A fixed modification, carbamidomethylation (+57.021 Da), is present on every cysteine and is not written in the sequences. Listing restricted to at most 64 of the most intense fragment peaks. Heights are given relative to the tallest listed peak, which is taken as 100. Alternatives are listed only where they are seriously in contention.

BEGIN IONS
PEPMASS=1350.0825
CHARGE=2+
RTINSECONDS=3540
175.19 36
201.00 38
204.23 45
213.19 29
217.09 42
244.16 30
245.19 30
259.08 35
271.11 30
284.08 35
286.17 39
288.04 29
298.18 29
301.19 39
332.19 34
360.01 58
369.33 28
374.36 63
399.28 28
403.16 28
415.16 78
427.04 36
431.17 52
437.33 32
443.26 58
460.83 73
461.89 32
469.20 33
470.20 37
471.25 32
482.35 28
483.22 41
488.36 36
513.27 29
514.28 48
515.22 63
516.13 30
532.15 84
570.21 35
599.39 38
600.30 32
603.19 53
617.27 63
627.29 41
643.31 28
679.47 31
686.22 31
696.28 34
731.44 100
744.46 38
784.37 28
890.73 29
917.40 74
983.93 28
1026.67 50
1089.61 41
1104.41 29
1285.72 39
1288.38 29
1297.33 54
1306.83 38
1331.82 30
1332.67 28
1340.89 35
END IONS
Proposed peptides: {"TDEDAVLMDGMTESDTASVNENGLGK": 0.90}
Mods: none | Elemental formula: C107H175N29O48S2 | Precursor error: -3.0 ppm | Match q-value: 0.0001 | Neutral mass: 2698.150 Da
Fragment assignments: 204.23 y2 | 374.36 y4 | 488.36 y5 | 617.27 y6 | 731.44 y7 | 917.40 y9 | 1089.61 y11 | 217.09 b2 | 532.15 b5 | 744.46 b7 | 470.20 y5-H2O | 514.28 b5-H2O | 1340.89 precursor-H2O++

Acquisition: The material is from Homo sapiens. Recorded for this sample: run type: fraction series; strain: HCCLM3; material: cultured cells; health: hepatocellular carcinoma; medium: DMEM with 10% fetal bovine serum; extract: whole-cell lysate tryptic peptides, high-pH reversed-phase fractionated; fraction: 1. Proteins were proteolysed with trypsin. The instrument was Q Exactive HF, and the fragmentation method was HCD. Fragment m/z values are accurate only to about 0.5.